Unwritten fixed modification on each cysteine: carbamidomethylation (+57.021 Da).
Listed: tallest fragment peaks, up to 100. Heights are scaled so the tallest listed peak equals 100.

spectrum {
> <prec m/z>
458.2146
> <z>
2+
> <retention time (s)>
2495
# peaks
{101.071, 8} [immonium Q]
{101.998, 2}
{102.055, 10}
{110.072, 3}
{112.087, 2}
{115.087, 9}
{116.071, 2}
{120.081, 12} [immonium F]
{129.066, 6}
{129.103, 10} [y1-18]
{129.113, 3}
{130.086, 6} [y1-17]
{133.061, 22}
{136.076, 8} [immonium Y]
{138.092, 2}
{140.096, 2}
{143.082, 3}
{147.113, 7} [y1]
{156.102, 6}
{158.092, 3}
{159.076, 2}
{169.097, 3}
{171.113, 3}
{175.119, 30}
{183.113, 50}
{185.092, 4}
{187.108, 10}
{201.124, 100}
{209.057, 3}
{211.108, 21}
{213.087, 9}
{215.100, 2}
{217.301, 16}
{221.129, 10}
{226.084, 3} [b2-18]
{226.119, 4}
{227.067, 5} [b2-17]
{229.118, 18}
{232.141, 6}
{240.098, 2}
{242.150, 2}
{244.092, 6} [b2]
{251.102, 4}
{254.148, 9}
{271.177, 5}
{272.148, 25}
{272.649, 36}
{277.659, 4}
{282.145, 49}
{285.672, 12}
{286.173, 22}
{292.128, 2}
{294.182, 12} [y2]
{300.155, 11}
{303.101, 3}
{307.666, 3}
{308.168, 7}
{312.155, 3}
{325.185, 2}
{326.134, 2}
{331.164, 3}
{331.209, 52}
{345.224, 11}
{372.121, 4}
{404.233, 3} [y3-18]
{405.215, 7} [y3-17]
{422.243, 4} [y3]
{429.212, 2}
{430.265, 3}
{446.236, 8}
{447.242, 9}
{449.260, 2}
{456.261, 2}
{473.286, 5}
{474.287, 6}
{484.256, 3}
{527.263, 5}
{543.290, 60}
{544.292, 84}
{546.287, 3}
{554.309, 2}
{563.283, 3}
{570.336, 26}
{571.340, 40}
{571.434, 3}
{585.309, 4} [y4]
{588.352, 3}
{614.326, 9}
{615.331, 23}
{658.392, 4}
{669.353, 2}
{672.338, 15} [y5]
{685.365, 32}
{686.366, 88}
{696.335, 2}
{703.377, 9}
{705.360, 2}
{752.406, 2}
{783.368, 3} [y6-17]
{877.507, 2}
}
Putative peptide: DQSYQFK 0.90
PTMs: none
Formula: C41H58N10O14
From protein: Protein rogdi homolog (ROGDI, Q9GZN7)
Species: Homo sapiens
Neutral mass: 914.415 Da
Order not shown by the fragments: D1-Q2

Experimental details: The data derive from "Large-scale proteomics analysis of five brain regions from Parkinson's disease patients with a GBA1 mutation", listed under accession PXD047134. Biological source: Homo sapiens. Non-targeted proteomics of post-mortem brain tissue from Parkinson's disease patients with a GBA1 mutation, idiopathic Parkinson's disease patients and matched controls. The study asks how protein levels and pathways differ between these groups across five brain regions. Conditions of this sample: material: brain tissue; clinical group: idiopathic Parkinson's disease. Protein cleavage by trypsin. Recorded with HCD fragmentation (instrument: Q Exactive HF).